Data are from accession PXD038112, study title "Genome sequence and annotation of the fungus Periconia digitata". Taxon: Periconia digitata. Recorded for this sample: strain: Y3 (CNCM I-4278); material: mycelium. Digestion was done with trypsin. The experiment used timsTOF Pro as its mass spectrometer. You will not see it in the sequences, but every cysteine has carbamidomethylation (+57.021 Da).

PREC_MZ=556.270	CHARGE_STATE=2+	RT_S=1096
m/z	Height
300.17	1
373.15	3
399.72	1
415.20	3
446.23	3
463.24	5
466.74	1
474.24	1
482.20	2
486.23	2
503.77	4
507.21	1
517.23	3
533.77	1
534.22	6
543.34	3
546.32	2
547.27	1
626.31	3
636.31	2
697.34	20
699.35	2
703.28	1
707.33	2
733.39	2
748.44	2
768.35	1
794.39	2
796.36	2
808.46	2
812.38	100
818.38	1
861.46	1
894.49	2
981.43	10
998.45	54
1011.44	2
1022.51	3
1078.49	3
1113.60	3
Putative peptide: IWDAYTTNK
Posterior probability: 99%
Formula: C51H74N12O16; Matched intensity: 77%; Cleavages seen: 5 of 8; Protein match: Uncharacterized protein (PDIGIT_LOCUS14383, A0A9W4US69); Position in protein: 91-99; Protein's organism: Periconia digitata; Cleavage: one end was not made by the enzyme; Residues whose order the peaks leave open: T6-K9
Annotated peaks: b2+ at 300.17 | b3+ at 415.20 | y4-NH3+ at 446.23 | y4+ at 463.24 | b4+ at 486.23 | precursor-H2O++ at 547.27 | y5+ at 626.31 | y6+ at 697.34 | y7+ at 812.38 | y8-NH3+ at 981.43 | y8+ at 998.45